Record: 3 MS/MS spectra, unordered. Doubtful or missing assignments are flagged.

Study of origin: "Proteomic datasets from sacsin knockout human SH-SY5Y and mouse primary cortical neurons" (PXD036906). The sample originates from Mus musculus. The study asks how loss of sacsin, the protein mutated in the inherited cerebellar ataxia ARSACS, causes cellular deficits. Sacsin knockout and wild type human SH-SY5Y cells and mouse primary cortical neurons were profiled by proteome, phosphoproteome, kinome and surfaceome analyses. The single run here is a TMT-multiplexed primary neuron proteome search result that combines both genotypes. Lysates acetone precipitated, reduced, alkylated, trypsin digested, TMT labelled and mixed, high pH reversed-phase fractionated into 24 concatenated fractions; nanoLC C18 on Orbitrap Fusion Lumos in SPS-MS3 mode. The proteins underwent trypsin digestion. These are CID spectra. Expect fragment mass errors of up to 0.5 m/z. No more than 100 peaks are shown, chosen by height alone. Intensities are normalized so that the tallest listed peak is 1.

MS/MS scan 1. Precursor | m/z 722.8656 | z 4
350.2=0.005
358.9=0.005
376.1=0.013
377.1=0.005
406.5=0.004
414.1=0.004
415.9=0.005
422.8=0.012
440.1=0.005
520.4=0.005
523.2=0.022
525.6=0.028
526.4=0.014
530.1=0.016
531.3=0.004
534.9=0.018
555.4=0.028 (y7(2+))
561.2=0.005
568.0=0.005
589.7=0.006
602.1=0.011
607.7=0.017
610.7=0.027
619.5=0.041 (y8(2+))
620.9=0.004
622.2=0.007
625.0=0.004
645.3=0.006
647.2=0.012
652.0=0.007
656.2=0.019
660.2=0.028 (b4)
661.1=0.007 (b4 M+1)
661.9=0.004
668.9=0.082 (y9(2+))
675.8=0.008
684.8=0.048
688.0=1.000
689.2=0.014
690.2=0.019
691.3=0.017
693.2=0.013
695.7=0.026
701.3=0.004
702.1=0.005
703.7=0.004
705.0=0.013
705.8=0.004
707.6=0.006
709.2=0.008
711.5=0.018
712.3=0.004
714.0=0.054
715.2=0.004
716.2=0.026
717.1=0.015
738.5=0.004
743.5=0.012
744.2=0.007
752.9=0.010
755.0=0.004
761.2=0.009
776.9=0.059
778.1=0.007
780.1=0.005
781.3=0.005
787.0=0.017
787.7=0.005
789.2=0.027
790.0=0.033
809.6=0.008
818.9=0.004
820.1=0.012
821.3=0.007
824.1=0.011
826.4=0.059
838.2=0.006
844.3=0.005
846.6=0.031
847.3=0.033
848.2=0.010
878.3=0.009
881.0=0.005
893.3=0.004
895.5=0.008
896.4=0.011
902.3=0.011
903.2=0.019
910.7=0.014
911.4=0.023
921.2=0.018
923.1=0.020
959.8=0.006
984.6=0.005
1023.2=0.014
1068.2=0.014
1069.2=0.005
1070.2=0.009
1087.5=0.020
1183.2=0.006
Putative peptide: [TMT6plex]-TETVC[Carbamidomethyl]TFQDGALVQHQQWD[Dehydrated]GK[TMT6plex], strong
PTMs: a TMT 6/10/11-plex tag on the N-terminus, carbamidomethylation on C5, dehydration on D19 and a TMT 6/10/11-plex tag on K21
Monoisotopic mass: 2887.4329 Da
Precursor error: +0.1 ppm
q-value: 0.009
Protein match: Fatty acid-binding protein 5 (Fabp5, Q05816)
Organism: Mus musculus

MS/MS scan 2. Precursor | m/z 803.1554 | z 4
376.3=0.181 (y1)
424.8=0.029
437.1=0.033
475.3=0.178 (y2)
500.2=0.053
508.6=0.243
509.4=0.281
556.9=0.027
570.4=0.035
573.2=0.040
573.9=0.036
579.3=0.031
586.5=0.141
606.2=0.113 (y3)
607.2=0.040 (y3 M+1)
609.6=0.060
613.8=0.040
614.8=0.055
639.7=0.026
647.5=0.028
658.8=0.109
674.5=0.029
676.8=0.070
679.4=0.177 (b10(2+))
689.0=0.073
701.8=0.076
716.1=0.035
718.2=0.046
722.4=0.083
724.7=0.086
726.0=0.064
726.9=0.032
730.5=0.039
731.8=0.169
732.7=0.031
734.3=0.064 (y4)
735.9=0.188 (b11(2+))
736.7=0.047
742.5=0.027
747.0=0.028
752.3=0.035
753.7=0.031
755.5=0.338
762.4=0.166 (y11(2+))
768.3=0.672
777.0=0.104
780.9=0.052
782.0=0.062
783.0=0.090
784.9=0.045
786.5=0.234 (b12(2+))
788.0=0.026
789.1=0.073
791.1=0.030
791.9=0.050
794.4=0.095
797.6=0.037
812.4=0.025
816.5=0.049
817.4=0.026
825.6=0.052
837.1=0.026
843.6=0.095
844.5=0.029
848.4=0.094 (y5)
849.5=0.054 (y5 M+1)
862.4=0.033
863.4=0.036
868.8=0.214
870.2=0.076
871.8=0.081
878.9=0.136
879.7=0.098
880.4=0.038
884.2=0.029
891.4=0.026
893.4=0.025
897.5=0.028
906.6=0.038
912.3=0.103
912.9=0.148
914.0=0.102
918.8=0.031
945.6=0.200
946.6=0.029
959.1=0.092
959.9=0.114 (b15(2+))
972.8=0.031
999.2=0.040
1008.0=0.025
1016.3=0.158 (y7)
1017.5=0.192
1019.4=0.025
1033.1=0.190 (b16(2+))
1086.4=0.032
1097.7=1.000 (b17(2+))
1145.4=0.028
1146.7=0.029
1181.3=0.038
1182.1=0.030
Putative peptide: [TMT6plex]-AYHEQLSVAEITN[Deamidated]AC[Carbamidomethyl]FEPANQMVK[TMT6plex], weak / [TMT6plex]-AYHEQLSVAEITNAC[Carbamidomethyl]FEPAN[Deamidated]QMVK[TMT6plex], weak

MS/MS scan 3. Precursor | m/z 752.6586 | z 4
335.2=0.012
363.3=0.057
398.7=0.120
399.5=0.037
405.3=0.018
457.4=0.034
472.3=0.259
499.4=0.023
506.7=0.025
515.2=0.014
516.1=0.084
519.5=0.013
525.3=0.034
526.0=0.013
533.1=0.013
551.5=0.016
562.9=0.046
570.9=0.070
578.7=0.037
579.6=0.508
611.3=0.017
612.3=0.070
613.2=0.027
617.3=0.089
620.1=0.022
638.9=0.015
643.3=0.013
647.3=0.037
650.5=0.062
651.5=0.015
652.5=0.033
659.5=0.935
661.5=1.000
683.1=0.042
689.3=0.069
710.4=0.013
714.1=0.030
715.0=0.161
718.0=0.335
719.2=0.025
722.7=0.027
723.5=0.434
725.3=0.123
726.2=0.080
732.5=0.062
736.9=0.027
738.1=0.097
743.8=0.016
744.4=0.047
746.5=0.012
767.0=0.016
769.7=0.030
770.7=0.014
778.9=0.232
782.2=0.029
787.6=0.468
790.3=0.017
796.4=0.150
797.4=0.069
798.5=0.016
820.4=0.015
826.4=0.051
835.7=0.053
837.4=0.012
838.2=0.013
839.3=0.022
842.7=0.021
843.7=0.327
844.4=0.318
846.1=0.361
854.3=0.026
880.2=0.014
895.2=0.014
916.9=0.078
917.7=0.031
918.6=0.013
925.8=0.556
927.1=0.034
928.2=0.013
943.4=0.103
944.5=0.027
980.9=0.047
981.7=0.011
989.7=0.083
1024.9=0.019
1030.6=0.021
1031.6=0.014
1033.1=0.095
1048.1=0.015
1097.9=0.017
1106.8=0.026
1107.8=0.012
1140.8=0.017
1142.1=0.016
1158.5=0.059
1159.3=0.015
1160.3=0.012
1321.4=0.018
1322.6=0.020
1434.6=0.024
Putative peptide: unassigned